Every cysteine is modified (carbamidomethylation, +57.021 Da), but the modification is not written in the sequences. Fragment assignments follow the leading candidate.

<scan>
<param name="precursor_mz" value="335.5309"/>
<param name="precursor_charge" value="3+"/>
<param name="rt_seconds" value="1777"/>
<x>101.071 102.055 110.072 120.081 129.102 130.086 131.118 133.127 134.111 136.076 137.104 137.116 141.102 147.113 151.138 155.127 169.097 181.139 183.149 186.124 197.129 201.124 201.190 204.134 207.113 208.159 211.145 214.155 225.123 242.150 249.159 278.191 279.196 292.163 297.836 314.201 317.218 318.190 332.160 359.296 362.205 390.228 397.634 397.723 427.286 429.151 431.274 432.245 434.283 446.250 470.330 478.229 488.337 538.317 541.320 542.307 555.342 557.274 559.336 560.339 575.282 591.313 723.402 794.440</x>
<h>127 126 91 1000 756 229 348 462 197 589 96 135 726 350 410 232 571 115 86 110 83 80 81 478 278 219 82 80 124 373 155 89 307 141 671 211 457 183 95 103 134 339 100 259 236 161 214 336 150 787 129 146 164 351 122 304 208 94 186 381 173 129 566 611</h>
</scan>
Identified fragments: 129.102 = y1-H2O, 130.086 = y1-NH3, 136.076 = imm. Y, 147.113 = y1, 183.149 = a2, 186.124 = y2-H2O, 204.134 = y2, 211.145 = b2, 297.836 = y8(3+), 317.218 = y3, 332.160 = internal PAY, 362.205 = y6(2+), 397.723 = y7(2+), 432.245 = y4, 446.250 = y8(2+), 478.229 = internal AYKD, 560.339 = y5, 575.282 = internal PAYKD, 723.402 = y6, 794.440 = y7
Suggested sequence: LPAYKDLGK (almost certain)
Theoretical neutral mass: 1003.5702 Da | Intensity explained: 42% | Backbone bonds with an ion: 8 of 8 | Protein: Large ribosomal subunit protein uL3m (MRPL3, P09001) | Residues: 304-312 | Neutral mass: 1003.571 Da

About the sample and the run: Species sampled: Homo sapiens. Experimental condition: extract: whole proteome; method: triplex SILAC (light/medium/heavy), basic reversed-phase fractionation, Q Exactive; silac mix: light DMSO, medium lenalidomide 1 uM, heavy lenalidomide 10 uM; fraction: 02. Proteins were subjected to digestion with trypsin. The spectra were recorded with HCD fragmentation.